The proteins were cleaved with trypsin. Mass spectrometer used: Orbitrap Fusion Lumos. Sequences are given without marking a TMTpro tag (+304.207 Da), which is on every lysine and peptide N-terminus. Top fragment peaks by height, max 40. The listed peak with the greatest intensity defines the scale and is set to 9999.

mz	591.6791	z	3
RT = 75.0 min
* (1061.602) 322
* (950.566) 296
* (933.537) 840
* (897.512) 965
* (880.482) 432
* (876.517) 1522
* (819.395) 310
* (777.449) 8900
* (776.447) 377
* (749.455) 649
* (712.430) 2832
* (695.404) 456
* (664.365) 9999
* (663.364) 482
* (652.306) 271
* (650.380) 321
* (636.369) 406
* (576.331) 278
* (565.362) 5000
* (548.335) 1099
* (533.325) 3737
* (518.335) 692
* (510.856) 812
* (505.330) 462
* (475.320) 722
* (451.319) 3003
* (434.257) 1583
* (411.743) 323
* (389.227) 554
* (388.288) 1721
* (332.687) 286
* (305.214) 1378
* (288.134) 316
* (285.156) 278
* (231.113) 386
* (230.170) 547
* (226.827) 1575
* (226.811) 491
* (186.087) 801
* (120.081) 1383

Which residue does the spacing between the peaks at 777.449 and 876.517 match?
Taking the difference yields 99.068, in agreement with valine (V), residue mass 99.068.

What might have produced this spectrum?
EVMLVGQFNK (99%)

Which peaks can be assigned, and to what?
b3 664.365 | b4 777.449 | y2 565.362 | b2 533.325 | y1 451.319 | y3 712.430 | b1 434.257 | b5 876.517 | imm(F) 120.081 | intact tag 305.214 | y2-17 548.335 | y5 897.512 | b6 933.537 | int. GQ 186.087 | a4 749.455 | a2 505.330 | y3-17 695.404 | y5-17 880.482 | a3 636.369 | b7 1061.602 | int. VGQ 285.156

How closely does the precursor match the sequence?
Calculated m/z: 591.6790; error: +0.2 ppm.

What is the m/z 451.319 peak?
The peak at m/z 451.319 is assigned to y1, which represents the last residue (K), charge 1+.

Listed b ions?
b1, b2, b3, b4, b5, b6 and b7.